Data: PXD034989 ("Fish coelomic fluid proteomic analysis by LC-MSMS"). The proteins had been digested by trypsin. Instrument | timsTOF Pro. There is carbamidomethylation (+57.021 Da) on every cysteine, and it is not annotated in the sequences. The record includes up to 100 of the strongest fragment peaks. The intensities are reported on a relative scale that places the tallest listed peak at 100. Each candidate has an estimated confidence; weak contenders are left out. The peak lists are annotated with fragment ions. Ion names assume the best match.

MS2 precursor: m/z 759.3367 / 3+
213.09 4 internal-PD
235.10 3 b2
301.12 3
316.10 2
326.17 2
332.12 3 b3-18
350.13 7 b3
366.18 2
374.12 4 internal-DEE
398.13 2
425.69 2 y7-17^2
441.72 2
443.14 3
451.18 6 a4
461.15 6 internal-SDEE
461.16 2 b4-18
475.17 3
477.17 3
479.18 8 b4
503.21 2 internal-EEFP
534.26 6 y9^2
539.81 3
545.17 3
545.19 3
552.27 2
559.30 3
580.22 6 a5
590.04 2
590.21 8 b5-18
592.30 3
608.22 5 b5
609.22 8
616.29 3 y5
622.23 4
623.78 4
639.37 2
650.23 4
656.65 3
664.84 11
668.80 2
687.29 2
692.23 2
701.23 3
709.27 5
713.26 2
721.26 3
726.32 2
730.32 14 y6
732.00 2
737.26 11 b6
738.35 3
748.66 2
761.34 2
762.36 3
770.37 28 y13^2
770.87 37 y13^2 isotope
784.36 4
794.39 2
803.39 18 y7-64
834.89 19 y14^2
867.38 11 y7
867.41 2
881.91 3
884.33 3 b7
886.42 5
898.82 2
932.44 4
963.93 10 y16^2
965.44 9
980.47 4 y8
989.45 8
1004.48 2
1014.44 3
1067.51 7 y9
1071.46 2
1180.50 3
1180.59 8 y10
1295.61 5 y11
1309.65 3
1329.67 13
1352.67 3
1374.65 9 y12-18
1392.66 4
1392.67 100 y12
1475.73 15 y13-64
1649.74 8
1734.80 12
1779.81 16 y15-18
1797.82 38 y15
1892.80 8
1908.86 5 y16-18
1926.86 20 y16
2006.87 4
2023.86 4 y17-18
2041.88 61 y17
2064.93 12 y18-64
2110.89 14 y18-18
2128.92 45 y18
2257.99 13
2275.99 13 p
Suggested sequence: FSDEEEFPDLSLHNNHM(+15.99)AK [firm]
Formula: C98H142N26O35S
Precursor mass error: +1.4 ppm
Matched intensity: 72%
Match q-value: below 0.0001
Measured neutral mass: 2274.988 Da